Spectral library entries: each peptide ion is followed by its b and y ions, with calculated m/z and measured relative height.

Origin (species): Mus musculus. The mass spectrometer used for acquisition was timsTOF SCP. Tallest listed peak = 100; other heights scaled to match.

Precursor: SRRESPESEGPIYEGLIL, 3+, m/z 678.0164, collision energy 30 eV
245.186  21 <y2>, 465.225  44 <b8++>, 558.257  18 <b10++>, 606.784  16 <b11++>, 663.326  36 <b12++>
707.397  9 <y6>, 713.369  24 <b6>, 744.857  100 <b13++>, 809.379  21 <b14++>, 837.890  39 <b15++>
842.411  21 <b7>, 894.432  91 <b16++>, 894.954  13 <y16++>, 950.974  31 <b17++>

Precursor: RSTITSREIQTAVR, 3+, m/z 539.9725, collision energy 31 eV
345.188  69 <b3>, 345.224  72 <y3>, 401.730  62 <b7++>, 446.272  100 <y4>, 458.272  18 <b4>
466.251  43 <b8++>, 522.793  62 <b9++>, 530.299  95 <y9++>, 559.320  77 <b5>, 574.331  77 <y5>
580.823  78 <y10++>, 586.823  57 <b10++>, 637.347  87 <b11++>, 637.365  48 <y11++>, 646.352  51 <b6>
672.865  83 <b12++>, 687.415  36 <y6>, 687.889  63 <y12++>, 722.399  37 <b13++>, 731.405  59 <y13++>
816.457  81 <y7>, 1044.580  22 <b9>

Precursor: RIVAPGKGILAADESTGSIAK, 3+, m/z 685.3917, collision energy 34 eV
218.150  21 <y2>, 270.192  42 <b2>, 331.234  19 <y3>, 361.737  38 <b7++>, 369.261  17 <b3>
390.248  49 <b8++>, 418.266  21 <y4>, 440.298  100 <b4>, 446.790  74 <b9++>, 475.287  26 <y5>
503.332  20 <b10++>, 537.351  20 <b5>, 538.851  27 <b11++>, 574.369  58 <b12++>, 576.335  16 <y6>
594.372  37 <b6>, 631.883  19 <b13++>, 663.367  29 <y7>, 696.404  22 <b14++>, 722.467  18 <b7>
730.901  5 <y15++>, 739.920  26 <b15++>, 779.489  27 <b8>, 792.410  18 <y8>, 807.938  14 <y17++>
818.954  28 <b17++>, 843.457  14 <y18++>, 862.471  19 <b18++>, 892.573  14 <b9>, 907.437  32 <y9>
919.013  20 <b19++>, 978.474  7 <y10>, 1005.657  27 <b10>, 1049.511  21 <y11>, 1076.694  16 <b11>
1162.595  32 <y12>

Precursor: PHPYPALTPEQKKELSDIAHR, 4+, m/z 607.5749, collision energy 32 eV
235.119  85 <b2>, 296.648  20 <b5++>, 312.178  22 <y2>, 332.166  59 <b6++>, 332.172  28 <b3>
383.215  45 <y3>, 439.232  27 <b8++>, 495.235  30 <b4>, 496.299  29 <y4>, 534.793  30 <y9++>
598.841  40 <y10++>, 611.326  13 <y5>, 662.870  59 <y11++>, 663.325  85 <b6>, 680.356  28 <b12++>
698.358  83 <y6>, 727.392  17 <y12++>, 744.404  18 <b13++>, 775.918  100 <y13++>, 776.409  65 <b7>
811.442  22 <y7>, 826.442  32 <y14++>, 877.457  18 <b8>, 882.984  40 <y15++>, 918.502  25 <y16++>
940.485  5 <y8>, 966.497  12 <b17++>, 967.029  26 <y17++>, 1058.557  12 <b19++>, 1068.580  7 <y9>
1196.675  15 <y10>